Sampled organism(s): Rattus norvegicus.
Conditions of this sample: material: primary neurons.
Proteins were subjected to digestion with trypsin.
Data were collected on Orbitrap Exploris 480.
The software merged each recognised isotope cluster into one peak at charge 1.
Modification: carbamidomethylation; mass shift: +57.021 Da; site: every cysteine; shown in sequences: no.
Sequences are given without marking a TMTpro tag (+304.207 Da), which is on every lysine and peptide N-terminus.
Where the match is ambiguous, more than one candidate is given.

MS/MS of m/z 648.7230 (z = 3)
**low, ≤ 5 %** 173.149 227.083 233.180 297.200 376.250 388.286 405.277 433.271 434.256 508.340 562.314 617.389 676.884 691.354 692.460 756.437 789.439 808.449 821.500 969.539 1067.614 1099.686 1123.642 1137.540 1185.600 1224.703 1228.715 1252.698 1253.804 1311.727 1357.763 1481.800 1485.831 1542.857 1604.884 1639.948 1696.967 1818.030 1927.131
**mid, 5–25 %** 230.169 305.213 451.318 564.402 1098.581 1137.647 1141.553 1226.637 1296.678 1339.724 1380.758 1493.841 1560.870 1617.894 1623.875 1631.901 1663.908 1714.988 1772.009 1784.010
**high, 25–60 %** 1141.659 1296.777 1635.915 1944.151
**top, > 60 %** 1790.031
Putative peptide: QEEKEQIK (confidence 90%)
Elemental formula: C67[13C]21H149N15[15N]6O26
Theoretical neutral mass: 1943.1509 Da
Mass error: -1.9 ppm
Matched intensity: 20%
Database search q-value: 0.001
Order not fixed by the main ion series: none
Interpreted peaks: whole tag 305.213 | a1 405.277 | b1 433.271 | y1 451.318 | b2 562.314 | y2 564.402 | b3 691.354 | y3 692.460 | y4 821.500 | a5 1224.703 | b5 1252.698 | y5 1253.804 | b6 1380.758 | b7 1493.841 | p 1944.151